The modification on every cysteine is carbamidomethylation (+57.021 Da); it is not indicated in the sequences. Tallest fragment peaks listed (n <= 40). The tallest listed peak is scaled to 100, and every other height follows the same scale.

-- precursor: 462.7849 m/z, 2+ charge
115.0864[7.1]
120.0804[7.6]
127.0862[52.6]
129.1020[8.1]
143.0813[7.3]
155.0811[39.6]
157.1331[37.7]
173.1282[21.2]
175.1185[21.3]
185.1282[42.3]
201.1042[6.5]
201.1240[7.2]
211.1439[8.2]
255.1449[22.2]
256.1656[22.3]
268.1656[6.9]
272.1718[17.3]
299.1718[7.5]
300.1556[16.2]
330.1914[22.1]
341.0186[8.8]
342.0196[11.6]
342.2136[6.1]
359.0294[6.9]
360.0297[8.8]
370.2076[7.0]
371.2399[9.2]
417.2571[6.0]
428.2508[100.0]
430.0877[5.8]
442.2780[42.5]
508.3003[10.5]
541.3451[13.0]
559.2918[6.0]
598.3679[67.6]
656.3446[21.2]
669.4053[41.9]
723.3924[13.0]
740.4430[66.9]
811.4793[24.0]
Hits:
#1 LAAAGVAVPR, probability 0.99
Modified residues: none | Formula: C41H73N13O11 | Theoretical neutral mass: 923.5553 Da | Precursor error: -0.0 ppm | Cleavages seen: 9 of 9 | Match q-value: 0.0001 | Protein match: N5-carboxyaminoimidazole ribonucleotide synthase (purK, P9WHL9) | Residues: 124-133 | Taxon: Mycobacterium tuberculosis | Residues the ladder does not order: none
Fragment matches:
- y1, 175.1185
- y2, 272.1718
- y3, 371.2399
- y4, 442.2780
- y5, 541.3451
- y6, 598.3679
- y7, 669.4053
- y8, 740.4430
- y9, 811.4793
- b2, 185.1282
- b3, 256.1656
- y2-NH3, 255.1449
- a2, 157.1331
- internal AA-CO, 115.0864
- internal AA, 143.0813
- internal AAGV, 299.1718
Probably mixed in: GPLPMPPSK [z=2] - b2 155.0811, b3 268.1656, y4 428.2508, y5 559.2918, y6 656.3446

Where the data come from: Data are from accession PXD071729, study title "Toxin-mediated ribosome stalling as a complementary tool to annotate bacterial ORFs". The origin of the sample is Mycobacterium tuberculosis H37Rv. The peptides result from digestion with trypsin. These spectra were measured on Orbitrap Eclipse.